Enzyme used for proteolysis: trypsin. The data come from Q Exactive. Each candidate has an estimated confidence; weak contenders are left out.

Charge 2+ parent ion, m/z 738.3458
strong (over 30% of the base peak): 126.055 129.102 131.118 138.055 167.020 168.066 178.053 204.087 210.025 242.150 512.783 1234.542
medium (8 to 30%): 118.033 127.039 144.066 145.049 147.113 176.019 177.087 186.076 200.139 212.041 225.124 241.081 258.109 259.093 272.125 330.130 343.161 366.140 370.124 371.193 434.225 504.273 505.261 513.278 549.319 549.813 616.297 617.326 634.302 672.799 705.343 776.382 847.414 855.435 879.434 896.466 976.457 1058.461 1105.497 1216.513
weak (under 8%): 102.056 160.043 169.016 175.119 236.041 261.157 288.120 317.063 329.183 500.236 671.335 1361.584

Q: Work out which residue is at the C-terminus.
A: That is alanine (A).

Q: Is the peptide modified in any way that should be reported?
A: No reportable modification.

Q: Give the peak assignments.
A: 177.087 y2; 434.225 y4; 505.261 y5; 634.302 y6; 705.343 y7; 776.382 y8; 847.414 y9; 976.457 y10; 1105.497 y11; 1234.542 y12; 242.150 b2; 371.193 b3; 500.236 b4; 288.120 y3-H2O; 616.297 y6-H2O; 672.799 y13-H2O++; 225.124 b2-NH3; 272.125 int(EAA); 329.183 int(EAK); 330.130 int(EEA); 343.161 int(EAAA); 102.056 E immonium

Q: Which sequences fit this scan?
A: LQEEEAAAEAKESA
Estimated probability: 99%

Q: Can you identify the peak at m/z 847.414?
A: m/z: 847.414 | Ion: y9 | Description: the last 9 residues (AAAEAKESA), charge 1+

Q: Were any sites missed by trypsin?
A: Number missed: 1, directly after K11.

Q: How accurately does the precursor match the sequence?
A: Taking 738.3466 as the calculated m/z, the error equals -1.1 ppm.